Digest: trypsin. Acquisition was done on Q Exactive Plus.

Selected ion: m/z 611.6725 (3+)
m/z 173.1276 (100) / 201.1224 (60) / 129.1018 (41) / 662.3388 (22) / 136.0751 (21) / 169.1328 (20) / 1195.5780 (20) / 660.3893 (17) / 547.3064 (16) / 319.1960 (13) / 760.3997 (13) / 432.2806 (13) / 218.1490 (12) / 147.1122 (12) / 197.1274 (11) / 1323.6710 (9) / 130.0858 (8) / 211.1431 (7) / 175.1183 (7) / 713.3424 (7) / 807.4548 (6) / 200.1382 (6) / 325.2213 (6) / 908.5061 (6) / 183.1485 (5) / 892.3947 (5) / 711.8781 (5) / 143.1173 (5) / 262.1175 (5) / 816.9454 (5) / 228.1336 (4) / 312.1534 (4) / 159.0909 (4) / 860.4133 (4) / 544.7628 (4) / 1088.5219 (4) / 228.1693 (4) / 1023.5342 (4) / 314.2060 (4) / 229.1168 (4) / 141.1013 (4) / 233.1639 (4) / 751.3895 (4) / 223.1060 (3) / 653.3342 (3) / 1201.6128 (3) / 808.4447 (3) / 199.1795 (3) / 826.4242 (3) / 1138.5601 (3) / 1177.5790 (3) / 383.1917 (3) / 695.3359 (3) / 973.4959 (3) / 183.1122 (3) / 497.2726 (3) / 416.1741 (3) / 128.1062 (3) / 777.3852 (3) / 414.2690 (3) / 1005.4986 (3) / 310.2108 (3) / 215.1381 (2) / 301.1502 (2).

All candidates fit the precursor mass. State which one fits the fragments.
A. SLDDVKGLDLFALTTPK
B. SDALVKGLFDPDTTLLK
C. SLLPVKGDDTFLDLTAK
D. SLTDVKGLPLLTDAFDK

Answer: C (SLLPVKGDDTFLDLTAK).

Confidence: confident, 99%
Fragment ions:
147.11 y(1) +K
218.15 y(2) +A
319.20 y(3) +T
432.28 y(4) +L
547.31 y(5) +D
660.39 y(6) +L
807.45 y(7) +F
908.51 y(8) +T
1023.53 y(9) +D
1138.56 y(10) +D
1195.58 y(11) +G
1323.67 y(12) +K
662.34 y(12)^2+
711.88 y(13)^2+ +V
760.40 y(14)^2+ +P
816.95 y(15)^2+ +L
201.12 b(2) +SL
314.21 b(3) +L
129.10 y(1)-18
130.09 y(1)-17
200.14 y(2)-18
414.27 y(4)-18
1177.58 y(11)-18
653.33 y(12)-18^2+
751.39 y(14)-18^2+
183.11 b(2)-18
173.13 a(2)
169.13 internal PV-28
183.15 internal LP-28
197.13 internal PV
211.14 internal LP
215.14 internal LT
228.17 internal VK
229.12 internal LD
301.15 internal KGD
310.21 internal LPV
325.22 internal PVK
416.17 internal KGDD
497.27 internal PVKGD